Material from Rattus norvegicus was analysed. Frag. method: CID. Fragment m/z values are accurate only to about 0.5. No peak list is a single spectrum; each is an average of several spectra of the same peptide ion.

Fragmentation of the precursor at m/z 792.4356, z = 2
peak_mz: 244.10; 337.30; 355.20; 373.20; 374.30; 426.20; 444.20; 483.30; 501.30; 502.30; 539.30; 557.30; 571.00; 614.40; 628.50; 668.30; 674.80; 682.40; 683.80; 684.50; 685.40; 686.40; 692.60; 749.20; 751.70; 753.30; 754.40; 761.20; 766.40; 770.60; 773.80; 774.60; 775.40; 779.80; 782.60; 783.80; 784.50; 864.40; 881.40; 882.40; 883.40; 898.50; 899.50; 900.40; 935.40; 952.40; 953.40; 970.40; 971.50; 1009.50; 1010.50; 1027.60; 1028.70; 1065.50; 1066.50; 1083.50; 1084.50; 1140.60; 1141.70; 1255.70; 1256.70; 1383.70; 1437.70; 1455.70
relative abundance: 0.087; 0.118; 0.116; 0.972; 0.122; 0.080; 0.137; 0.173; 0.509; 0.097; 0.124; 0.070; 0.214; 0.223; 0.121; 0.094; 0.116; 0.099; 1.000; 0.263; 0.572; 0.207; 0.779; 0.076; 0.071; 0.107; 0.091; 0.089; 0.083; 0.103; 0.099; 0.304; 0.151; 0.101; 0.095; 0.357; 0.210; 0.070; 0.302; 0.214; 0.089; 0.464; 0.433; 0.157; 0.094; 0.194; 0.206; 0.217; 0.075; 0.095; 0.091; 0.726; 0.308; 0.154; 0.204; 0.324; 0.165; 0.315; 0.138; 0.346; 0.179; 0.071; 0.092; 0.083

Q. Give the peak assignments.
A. y3-H2O at 355.20, y3 at 373.20, y3 iso1 at 374.30, b4-H2O at 426.20, b4 at 444.20, y4-H2O at 483.30, y4 at 501.30, y4 iso1 at 502.30, b5-H2O at 539.30, b5 at 557.30, y10++ at 571.00, y5 at 614.40, y11++ at 628.50, b6-H2O at 668.30, y6 at 685.40, y12++ at 692.60, y13++ at 749.20, parent-H2O++ at 783.80, y7 at 784.50, b8-H2O at 881.40, y8 at 898.50, b9-H2O at 952.40, b9-NH3 at 953.40, b9 at 970.40, b9 iso1 at 971.50, y9 at 1027.60, y9 iso1 at 1028.70, b10-H2O at 1065.50, b10-NH3 at 1066.50, b10 at 1083.50, b10 iso1 at 1084.50, y10 at 1140.60, y10 iso1 at 1141.70, y11 at 1255.70, y11 iso1 at 1256.70, y12 at 1383.70, b13 at 1437.70

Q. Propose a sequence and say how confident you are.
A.
- SIQDIENVALKPEK (99%)

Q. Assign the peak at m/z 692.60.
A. m/z 692.60 is due to y12++, that is, the last 12 residues (QDIENVALKPEK), charge 2+.